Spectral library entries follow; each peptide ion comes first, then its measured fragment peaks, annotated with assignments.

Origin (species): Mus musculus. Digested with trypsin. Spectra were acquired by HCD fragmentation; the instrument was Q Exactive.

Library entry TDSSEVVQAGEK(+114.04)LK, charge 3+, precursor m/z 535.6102
120.08,9
129.07,24 [int(AG)]
129.10,24 [y1-H2O]
130.09,11 [y1-NH3]
136.08,16
145.10,9
147.11,21 [y1]
155.08,4
157.06,5 [int(SS-H2O)]
157.13,14
171.08,27
173.06,4
175.07,11 [int(SS)]
175.12,10
185.13,8
189.09,36 [a2]
197.13,8
199.07,7 [b2-H2O]
199.18,10
200.10,10 [int(QA)]
201.12,11 [int(EV-CO)]
217.08,53 [b2]
228.13,15 [int(VQ)]
229.12,9 [int(EV)]
260.20,12 [y2]
286.10,15 [b3-H2O]
299.06,12
304.11,35 [b3]
316.15,9 [int(SEV)]
356.23,9 [int(K(+114.04)L)]
359.67,7
373.14,8 [b4-H2O]
385.17,10
403.18,22 [int(SSEV)]
407.23,9
429.21,9 [int(GEK(+114.04))]
435.24,33 [y7-H2O 2+]
476.27,4
484.17,12
502.18,21 [b5-H2O]
502.25,4
502.34,25 [y3]
503.24,8
520.19,26 [b5]
542.29,10 [int(GEK(+114.04)L)]
583.23,11
591.26,12 [a6]
601.25,28 [b6-H2O]
610.32,9
613.33,11
619.26,46 [b6]
631.38,10 [y4]
688.40,87 [y5]
700.31,11 [b7-H2O]
701.85,8
718.33,10 [b7]
759.44,100 [y6]
822.41,8
869.48,11 [y7-H2O]
870.47,47 [y7-NH3]
887.49,43 [y7]
986.57,26 [y8]
1050.52,6
1179.56,8
ID confidence: almost certain

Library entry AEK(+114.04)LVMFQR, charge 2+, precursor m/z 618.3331
86.10,13 [Imm-L/I]
102.06,5 [Imm-E]
120.08,4 [Imm-F]
129.10,25
141.07,4
141.10,6
155.08,7
173.09,19 [a2]
175.12,18 [y1]
201.09,19 [b2]
206.52,4
303.18,18 [y2]
311.21,4
328.23,6 [int(K(+114.04)L-CO)]
356.23,11 [int(K(+114.04)L)]
372.19,4 [int(EK(+114.04))]
433.22,4 [y3-NH3]
443.22,33 [b3]
450.25,26 [y3]
455.30,8 [int(K(+114.04)LV)]
461.27,12
518.29,25 [y7 2+]
556.31,4 [b4]
561.32,4
581.29,68 [y4]
680.36,100 [y5]
731.91,6
793.44,94 [y6]
1035.57,21 [y7]
ID confidence: almost certain

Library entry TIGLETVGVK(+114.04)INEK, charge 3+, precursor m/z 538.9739
120.08,7
126.13,1
129.10,9 [y1-H2O]
130.09,3 [y1-NH3]
142.12,4
143.12,21 [int(IG-CO)]
147.11,5 [y1]
169.13,2
171.11,15 [int(IG)]
173.13,6 [int(TV-CO)]
175.12,2
185.09,1
187.14,100 [a2]
201.12,3 [int(TV)]
213.09,6 [int(ET-H2O)]
215.14,12 [b2]
228.13,1 [int(IN)]
231.10,3 [int(ET)]
258.14,2 [y2-H2O]
272.16,4 [b3]
276.16,2 [y2]
284.16,1
295.12,2
300.15,4 [int(GLE)]
312.15,1
333.70,2
356.23,3 [int(K(+114.04)I)]
369.18,3
379.21,3
383.19,8
390.20,7 [y3]
399.23,3 [int(GVK(+114.04))]
401.20,6 [int(GLET)]
422.74,1 [y6 2+]
451.26,4 [y7 2+]
454.26,1
468.25,1
472.28,1
478.27,1
482.26,5
500.79,1 [y8 2+]
503.28,10 [y4]
551.32,1 [y9 2+]
605.27,2
606.34,4
607.34,5
615.83,1 [y10 2+]
731.72,2
745.42,12 [y5]
755.41,1
792.43,1
793.44,3
844.49,7 [y6]
884.48,1 [y7-NH3]
901.51,39 [y7]
1000.58,8 [y8]
1101.62,7 [y9]
1212.67,1 [y10-H2O]
1230.68,1 [y10]
1231.68,2
ID confidence: almost certain